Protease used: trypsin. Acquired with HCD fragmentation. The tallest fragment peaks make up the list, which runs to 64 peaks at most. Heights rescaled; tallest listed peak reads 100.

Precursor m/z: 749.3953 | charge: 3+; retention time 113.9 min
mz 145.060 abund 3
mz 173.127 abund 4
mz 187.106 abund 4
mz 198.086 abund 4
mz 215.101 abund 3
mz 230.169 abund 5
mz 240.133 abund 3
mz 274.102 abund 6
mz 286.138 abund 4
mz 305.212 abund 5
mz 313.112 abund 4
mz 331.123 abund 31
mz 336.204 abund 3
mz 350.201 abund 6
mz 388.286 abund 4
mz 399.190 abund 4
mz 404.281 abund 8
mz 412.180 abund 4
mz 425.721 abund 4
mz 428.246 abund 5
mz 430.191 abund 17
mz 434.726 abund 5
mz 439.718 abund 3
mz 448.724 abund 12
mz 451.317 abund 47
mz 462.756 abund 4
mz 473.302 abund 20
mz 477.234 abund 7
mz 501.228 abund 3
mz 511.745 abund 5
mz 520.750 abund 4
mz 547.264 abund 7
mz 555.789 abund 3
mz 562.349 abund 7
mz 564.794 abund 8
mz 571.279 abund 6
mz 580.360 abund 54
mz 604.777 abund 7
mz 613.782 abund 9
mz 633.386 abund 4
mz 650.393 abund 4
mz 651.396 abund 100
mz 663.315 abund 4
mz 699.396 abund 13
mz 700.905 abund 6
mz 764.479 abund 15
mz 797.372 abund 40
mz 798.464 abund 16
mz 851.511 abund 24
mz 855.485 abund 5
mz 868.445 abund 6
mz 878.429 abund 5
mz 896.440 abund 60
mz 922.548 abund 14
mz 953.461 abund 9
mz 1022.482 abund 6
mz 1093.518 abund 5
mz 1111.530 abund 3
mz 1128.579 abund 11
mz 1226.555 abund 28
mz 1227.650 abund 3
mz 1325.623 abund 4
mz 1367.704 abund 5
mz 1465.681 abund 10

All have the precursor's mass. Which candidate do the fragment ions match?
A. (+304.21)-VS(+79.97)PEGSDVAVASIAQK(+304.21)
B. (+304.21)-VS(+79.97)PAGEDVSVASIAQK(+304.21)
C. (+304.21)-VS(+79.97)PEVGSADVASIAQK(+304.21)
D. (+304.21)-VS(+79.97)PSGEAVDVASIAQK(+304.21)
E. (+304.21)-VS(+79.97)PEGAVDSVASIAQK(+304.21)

(+304.21)-VS(+79.97)PEVGSADVASIAQK(+304.21), choice C. Looking at matched b and y ions, we get 6 for A, 5 for B, 9 for C, 6 for D and 6 for E.

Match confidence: probable, 90%
Interpreted peaks: internal GS at 145.060; internal DV-CO at 187.106; internal DV at 215.101; internal SAD at 274.102; internal EVG at 286.138; cleaved tag at 305.212; internal GSAD at 331.123; b1 at 404.281; y1 at 451.317; b2-H3PO4 at 473.302; y2-NH3 at 562.349; b2 at 571.279; y3-NH3 at 633.386; b4-H3PO4 at 699.396; b4 at 797.372; b5-H3PO4 at 798.464; b6-H3PO4 at 855.485; a5 at 868.445; b5-H2O at 878.429; b5 at 896.440; b6 at 953.461; b7-H2O at 1022.482; b8-H2O at 1093.518; b8 at 1111.530; b9-H3PO4 at 1128.579; b9 at 1226.555; b10-H3PO4 at 1227.650; b10 at 1325.623; b12-H2O at 1465.681